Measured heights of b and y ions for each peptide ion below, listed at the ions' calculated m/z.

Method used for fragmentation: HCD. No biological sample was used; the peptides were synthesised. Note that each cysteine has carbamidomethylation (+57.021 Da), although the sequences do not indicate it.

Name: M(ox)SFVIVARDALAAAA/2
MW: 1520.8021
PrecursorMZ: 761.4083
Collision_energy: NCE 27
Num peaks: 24
161.092 26 y(2)
232.129 13 y(3)
235.075 32 b(2)
303.166 9 y(4)
382.143 41 b(3)
481.212 31 b(4)
518.268 13 b(9) 2+
553.787 5 b(10) 2+
594.296 15 b(5)
610.329 97 b(11) 2+
645.847 100 b(12) 2+
681.366 38 b(13) 2+
693.364 4 b(6)
716.884 11 b(14) 2+
758.416 5 y(8)
829.453 17 y(9)
928.521 30 y(10)
1035.529 9 b(9)
1041.605 42 y(11)
1140.674 22 y(12)
1219.650 26 b(11)
1287.742 10 y(13)
1290.688 26 b(12)
1361.725 15 b(13)

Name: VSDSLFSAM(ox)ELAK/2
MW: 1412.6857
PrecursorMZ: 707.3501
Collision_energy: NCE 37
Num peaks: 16
147.113 32 y(1)
187.108 80 b(2)
218.150 48 y(2)
302.135 26 b(3)
331.234 52 y(3)
389.167 39 b(4)
460.277 33 y(4)
502.251 3 b(5)
607.312 33 y(5)
678.349 32 y(6)
765.381 100 y(7)
912.450 98 y(8)
1025.534 18 y(9)
1112.566 11 y(10)
1227.593 11 y(11)
1314.625 12 y(12)

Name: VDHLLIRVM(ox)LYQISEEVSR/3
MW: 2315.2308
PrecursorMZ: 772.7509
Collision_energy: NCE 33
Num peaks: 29
175.119 16 y(1)
215.103 4 b(2)
233.126 2 b(4) 2+
262.151 5 y(2)
352.162 65 b(3)
361.219 9 y(3)
424.261 3 b(7) 2+
465.246 30 b(4)
490.262 11 y(4)
547.313 16 b(9) 2+
578.330 16 b(5)
603.855 12 b(10) 2+
619.305 11 y(5)
685.387 9 b(11) 2+
691.414 2 b(6)
706.337 51 y(6)
749.416 13 b(12) 2+
805.958 5 b(13) 2+
813.419 14 y(13) 2+
819.421 35 y(7)
869.961 37 y(14) 2+
926.503 100 y(15) 2+
947.479 28 y(8)
983.046 68 y(16) 2+
1051.575 8 y(17) 2+
1110.543 12 y(9)
1206.703 2 b(10)
1223.627 5 y(10)
1369.766 5 b(11)

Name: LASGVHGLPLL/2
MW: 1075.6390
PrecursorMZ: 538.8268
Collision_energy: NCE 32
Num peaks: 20
132.102 40 y(1)
185.128 23 b(2)
245.186 9 y(2)
272.160 1 b(3)
311.669 2 b(7) 2+
342.239 32 y(3)
368.211 13 b(8) 2+
403.250 5 y(8) 2+
416.737 26 b(9) 2+
428.250 2 b(5)
473.279 2 b(10) 2+
565.309 8 b(6)
622.331 34 b(7)
649.403 4 y(6)
735.415 100 b(8)
805.493 3 y(8)
832.468 15 b(9)
892.525 23 y(9)
945.552 35 b(10)
963.562 9 y(10)

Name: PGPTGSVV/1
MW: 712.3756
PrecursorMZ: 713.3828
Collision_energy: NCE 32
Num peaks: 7
155.081 32 b(2)
353.182 42 b(4)
410.203 41 b(5)
497.235 66 b(6)
559.309 100 y(6)
596.304 51 b(7)
616.330 33 y(7)

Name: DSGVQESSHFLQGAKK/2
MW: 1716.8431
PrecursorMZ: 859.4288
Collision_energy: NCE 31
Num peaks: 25
147.113 15 y(1)
260.088 50 b(3)
275.208 43 y(2)
346.245 8 y(3)
359.156 36 b(4)
403.266 58 y(4)
487.215 12 b(5)
531.325 15 y(5)
616.257 11 b(6)
644.409 40 y(6)
680.354 29 y(12) 2+
729.889 9 y(13) 2+
758.399 33 y(14) 2+
791.477 47 y(7)
801.915 64 y(15) 2+
927.380 14 b(9)
928.536 36 y(8)
1015.568 40 y(9)
1074.449 24 b(10)
1102.600 100 y(10)
1187.533 11 b(11)
1231.643 71 y(11)
1315.591 12 b(12)
1359.702 48 y(12)
1443.650 12 b(14)

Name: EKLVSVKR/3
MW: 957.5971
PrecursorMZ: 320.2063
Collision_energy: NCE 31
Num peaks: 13
175.119 6 y(1)
201.645 1 y(3) 2+
235.652 1 b(4) 2+
245.161 24 y(4) 2+
258.145 9 b(2)
294.695 9 y(5) 2+
303.214 20 y(2)
351.237 12 y(6) 2+
371.229 8 b(3)
402.282 7 y(3)
470.297 6 b(4)
489.314 100 y(4)
588.383 6 y(5)

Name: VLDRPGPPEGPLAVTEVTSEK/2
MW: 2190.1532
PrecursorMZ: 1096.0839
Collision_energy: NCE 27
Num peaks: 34
147.113 19 y(1)
276.155 17 y(2)
363.187 53 y(3)
464.235 86 y(4)
484.288 66 b(4)
563.304 48 y(5)
638.362 16 b(6)
650.356 19 b(13) 2+
692.346 22 y(6)
699.891 21 b(14) 2+
750.414 12 b(15) 2+
793.394 48 y(7)
814.936 31 b(16) 2+
854.444 19 y(17) 2+
864.470 19 b(17) 2+
892.462 14 y(8)
914.994 14 b(18) 2+
932.494 100 y(18) 2+
958.510 9 b(19) 2+
961.510 43 b(9)
963.499 12 y(9)
990.008 21 y(19) 2+
1018.532 12 b(10)
1023.031 19 b(20) 2+
1228.668 14 b(12)
1230.658 40 y(12)
1299.706 26 b(13)
1398.774 43 b(14)
1499.822 17 b(15)
1553.806 14 y(15)
1628.864 33 b(16)
1707.880 16 y(17)
1727.933 34 b(17)
1828.980 21 b(18)